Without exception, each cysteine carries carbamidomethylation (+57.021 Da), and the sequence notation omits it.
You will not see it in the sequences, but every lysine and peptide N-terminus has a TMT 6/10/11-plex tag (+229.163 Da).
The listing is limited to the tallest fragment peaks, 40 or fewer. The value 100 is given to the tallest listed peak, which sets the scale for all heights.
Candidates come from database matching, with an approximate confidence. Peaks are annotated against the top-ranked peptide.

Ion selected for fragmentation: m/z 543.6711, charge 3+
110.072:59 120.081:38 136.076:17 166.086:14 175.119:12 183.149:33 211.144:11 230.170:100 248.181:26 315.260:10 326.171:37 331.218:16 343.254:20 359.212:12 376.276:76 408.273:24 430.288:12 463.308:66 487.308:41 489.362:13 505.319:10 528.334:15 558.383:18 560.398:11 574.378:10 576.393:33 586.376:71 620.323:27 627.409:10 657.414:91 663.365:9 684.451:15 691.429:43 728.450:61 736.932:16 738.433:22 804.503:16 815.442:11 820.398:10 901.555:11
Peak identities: 230.170 (cleaved tag); 657.414 (b5); 376.276 (y1); 586.376 (b4); 463.308 (y2); 728.450 (b6); 487.308 (b3); 326.171 (int(PLD)); 576.393 (y3); 183.149 (int(PL-28)); 558.383 (y3-18); 804.503 (y5); 331.218 (b1); 430.288 (b2); 901.555 (y6); 211.144 (int(PL))
ID: TVGVAAPLDLSK (high, 99%)
Calculated monoisotopic mass: 1627.9915 Da | Source protein: Filamin-B (FLNB, O75369) | Organism: Homo sapiens | Cleavage: one end was not made by the enzyme | Residues whose order the peaks leave open: L8-D9

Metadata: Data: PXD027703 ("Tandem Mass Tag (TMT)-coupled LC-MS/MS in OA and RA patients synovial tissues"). Taxon: Homo sapiens. Conditions of this sample: run type: fraction series; material: synovial tissue; mixed groups: rheumatoid arthritis pools and osteoarthritis pools; extract: high pH reversed-phase peptide fraction. For digestion, trypsin was used. MS2 spectra: HCD, acquired on Q Exactive.